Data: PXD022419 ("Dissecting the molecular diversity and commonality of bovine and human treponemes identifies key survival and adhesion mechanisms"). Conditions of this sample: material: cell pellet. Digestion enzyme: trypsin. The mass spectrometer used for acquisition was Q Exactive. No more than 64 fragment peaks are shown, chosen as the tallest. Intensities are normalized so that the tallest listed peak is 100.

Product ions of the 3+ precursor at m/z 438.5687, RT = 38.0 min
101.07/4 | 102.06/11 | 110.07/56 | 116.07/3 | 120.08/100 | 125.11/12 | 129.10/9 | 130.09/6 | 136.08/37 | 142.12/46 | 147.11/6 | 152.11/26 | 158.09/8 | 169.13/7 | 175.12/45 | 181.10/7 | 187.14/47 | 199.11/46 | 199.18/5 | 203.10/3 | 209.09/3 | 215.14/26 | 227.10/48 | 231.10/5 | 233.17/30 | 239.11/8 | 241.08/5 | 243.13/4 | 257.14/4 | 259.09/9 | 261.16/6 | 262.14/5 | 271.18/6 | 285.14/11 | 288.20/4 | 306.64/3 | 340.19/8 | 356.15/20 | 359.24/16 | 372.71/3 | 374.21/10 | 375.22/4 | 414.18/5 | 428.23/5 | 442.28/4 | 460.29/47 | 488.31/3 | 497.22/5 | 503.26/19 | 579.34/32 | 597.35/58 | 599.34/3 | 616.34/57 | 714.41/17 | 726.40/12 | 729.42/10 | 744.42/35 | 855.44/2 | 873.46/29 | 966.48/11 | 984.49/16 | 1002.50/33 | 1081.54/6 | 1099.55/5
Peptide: LTPEEFHTAIR (prob. 99%)
Theoretical neutral mass: 1312.6776 Da; Precursor error: +5.1 ppm; Explained intensity: 68%; Bonds covered: 9 of 10; Source protein: phosphoserine phosphatase (FUT82_00625, A0A0B7GUH7); Order taken from the database: L1-T2
What each peak is: Imm-F (120.08); y(5) (597.35); Imm-H (110.07); internal PE (227.10); a(2) (187.14); y(4) (460.29); internal TP (199.11); y(1) (175.12); y(6) (744.42); y(8) (1002.50); y(5)-H2O (579.34); y(7) (873.46); b(2) (215.14); internal PEE (356.15); y(3) (359.24); y(8)-H2O (984.49); y(6)-H2O (726.40); internal FH (285.14); Imm-E (102.06); internal EE (259.09); y(1)-NH3 (158.09); internal HT (239.11); internal TP-H2O (181.10); y(2)-NH3 (271.18); y(9)-H2O (1081.54); internal EE-CO (231.10); y(7)-H2O 2+ (428.23); y(9) (1099.55); internal EE-H2O (241.08); internal EFH (414.18); y(4)-H2O (442.28); y(2) (288.20); internal FH-CO (257.14); internal PE-H2O (209.09); y(6) 2+ (372.71); y(7)-H2O (855.44)